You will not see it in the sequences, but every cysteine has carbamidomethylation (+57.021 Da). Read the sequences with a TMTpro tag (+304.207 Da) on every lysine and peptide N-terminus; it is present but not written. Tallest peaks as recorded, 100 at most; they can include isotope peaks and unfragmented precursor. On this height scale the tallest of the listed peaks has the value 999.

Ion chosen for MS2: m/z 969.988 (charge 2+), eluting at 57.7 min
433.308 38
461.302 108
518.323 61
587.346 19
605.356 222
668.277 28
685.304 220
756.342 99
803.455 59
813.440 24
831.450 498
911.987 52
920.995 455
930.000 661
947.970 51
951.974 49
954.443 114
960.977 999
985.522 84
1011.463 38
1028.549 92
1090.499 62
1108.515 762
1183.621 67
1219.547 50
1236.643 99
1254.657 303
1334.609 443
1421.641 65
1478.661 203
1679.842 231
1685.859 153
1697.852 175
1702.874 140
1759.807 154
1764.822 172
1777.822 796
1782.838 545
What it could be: {"GVGSPEPGPTAPY(+79.97)LGR": 0.99}
Monoisotopic mass: 1937.9573 Da; Explained intensity: 61%; Cleavages seen: 8 of 15; From protein: Palmitoyltransferase ZDHHC5 (ZDHHC5, Q9C0B5); Protein's organism: Homo sapiens
Peak annotations: a2 433.308 | b2 461.302 | b3 518.323 | b4-H2O 587.346 | b4 605.356 | y5-NH3 668.277 | y5 685.304 | y6 756.342 | a6 803.455 | b6-H2O 813.440 | b6 831.450 | precursor-H3PO4(2+) 920.995 | y8 954.443 | precursor-H2O(2+) 960.977 | b8 985.522 | y9 1011.463 | y10-H2O 1090.499 | y10 1108.515 | b10 1183.621 | y11-H2O 1219.547 | b11-H2O 1236.643 | b11 1254.657 | y12 1334.609 | y13 1421.641 | y14 1478.661

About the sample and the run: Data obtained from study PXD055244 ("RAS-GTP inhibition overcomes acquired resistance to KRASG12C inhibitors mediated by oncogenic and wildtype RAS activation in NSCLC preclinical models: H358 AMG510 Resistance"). Sample origin: Homo sapiens. Sample details: strain: NCI-H358; material: cells; mixed: parental and AMG510-resistant cells, untreated or AMG510-treated, 3 replicates each. The sample was digested using trypsin. Spectra were acquired on Q Exactive.